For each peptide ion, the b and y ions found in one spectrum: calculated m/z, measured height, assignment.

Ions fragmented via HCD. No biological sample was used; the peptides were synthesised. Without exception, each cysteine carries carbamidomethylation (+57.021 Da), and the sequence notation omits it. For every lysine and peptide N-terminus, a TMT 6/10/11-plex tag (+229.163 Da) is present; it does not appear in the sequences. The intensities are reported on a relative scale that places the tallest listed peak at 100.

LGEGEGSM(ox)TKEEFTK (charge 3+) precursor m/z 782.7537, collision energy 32
343.254  100.0 b1
376.276  75.0 y1
477.323  50.0 y2
529.318  75.0 b3
620.371  75.0 y6 2+
624.392  50.0 y3
670.895  25.0 y7 2+
715.382  50.0 b5
732.892  25.0 b10 2+
753.434  50.0 y4
797.413  25.0 b11 2+
816.439  25.0 y10 2+
861.935  25.0 b12 2+
882.477  50.0 y5
909.471  50.0 y12 2+
1002.503  50.0 y14 2+

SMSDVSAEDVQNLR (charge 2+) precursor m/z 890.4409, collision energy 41
175.119  55.0 y1
288.203  14.0 y2
317.202  40.0 b1
402.246  9.0 y3
448.243  15.0 b2
530.305  8.0 y4
535.275  13.0 b3
629.373  68.0 y5
650.302  100.0 b4
744.400  13.0 y6
749.370  25.0 b5
836.402  21.0 b6
873.442  4.0 y7
907.439  11.0 b7
944.480  5.0 y8
1031.512  8.0 y9
1036.482  5.0 b8
1130.580  18.0 y10
1151.509  29.0 b9
1245.607  4.0 y11
1250.577  3.0 b10
1332.639  3.0 y12
1463.679  3.0 y13

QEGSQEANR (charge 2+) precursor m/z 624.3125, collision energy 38
175.119  100.0 y1
358.229  65.0 b1
360.199  72.0 y3
487.271  56.0 b2
544.293  30.0 b3
631.325  46.0 b4
759.383  51.0 b5
761.354  84.0 y7
888.426  81.0 b6
890.396  78.0 y8
959.463  34.0 b7

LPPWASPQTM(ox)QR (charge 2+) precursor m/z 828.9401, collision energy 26
175.119  2.0 y1
343.254  91.0 b1
440.307  5.0 b2
609.290  4.0 y10 2+
657.817  100.0 y11 2+
723.439  2.0 b4
776.372  4.0 y6
794.476  3.0 b5
863.404  4.0 y7
881.508  4.0 b6
934.441  4.0 y8
1120.520  1.0 y9
1217.573  5.0 y10
1314.626  45.0 y11

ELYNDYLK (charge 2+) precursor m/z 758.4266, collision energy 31
359.213  47.0 b1
376.276  44.0 y1
472.297  39.0 b2
489.360  16.0 y2
635.360  24.0 b3
652.423  95.0 y3
749.403  57.0 b4
767.450  19.0 y4
864.430  100.0 b5
881.493  30.0 y5
1027.493  22.0 b6
1044.556  34.0 y6
1140.578  25.0 b7
1157.640  31.0 y7